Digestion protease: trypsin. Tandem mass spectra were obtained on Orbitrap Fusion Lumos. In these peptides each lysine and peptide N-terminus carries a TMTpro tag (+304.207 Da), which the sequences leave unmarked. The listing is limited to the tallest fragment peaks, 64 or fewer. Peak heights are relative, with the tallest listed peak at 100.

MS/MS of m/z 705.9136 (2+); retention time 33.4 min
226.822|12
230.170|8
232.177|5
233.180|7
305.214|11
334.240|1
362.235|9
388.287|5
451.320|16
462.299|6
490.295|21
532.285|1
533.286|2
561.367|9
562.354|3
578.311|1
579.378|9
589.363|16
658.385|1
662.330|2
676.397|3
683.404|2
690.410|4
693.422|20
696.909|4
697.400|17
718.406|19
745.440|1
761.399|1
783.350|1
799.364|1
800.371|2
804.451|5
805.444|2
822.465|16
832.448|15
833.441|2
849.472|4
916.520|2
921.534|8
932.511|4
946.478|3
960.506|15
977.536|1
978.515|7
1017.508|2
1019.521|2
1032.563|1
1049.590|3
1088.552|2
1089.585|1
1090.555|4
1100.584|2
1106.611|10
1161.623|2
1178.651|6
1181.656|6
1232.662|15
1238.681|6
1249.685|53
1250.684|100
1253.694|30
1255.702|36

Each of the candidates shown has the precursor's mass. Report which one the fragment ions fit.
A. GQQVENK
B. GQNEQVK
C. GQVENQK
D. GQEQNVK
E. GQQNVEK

Choice C (GQVENQK). Count the b and y ions that match: 6 for A, 6 for B, 12 for C, 6 for D and 6 for E.

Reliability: very high
Matched peaks: y1 at 451.320, y2 at 579.378, y3 at 693.422, y4 at 822.465, y5 at 921.534, y6 at 1049.590, b1 at 362.235, b2 at 490.295, b3 at 589.363, b4 at 718.406, b5 at 832.448, b6 at 960.506, y2-NH3 at 562.354, y3-NH3 at 676.397, y4-H2O at 804.451, y4-NH3 at 805.444, y6-NH3 at 1032.563, a1 at 334.240, a2 at 462.299, a3 at 561.367, a4 at 690.410, a6 at 932.511, precursor-H2O 2+ at 696.909, precursor-NH3 2+ at 697.400, whole tag at 305.214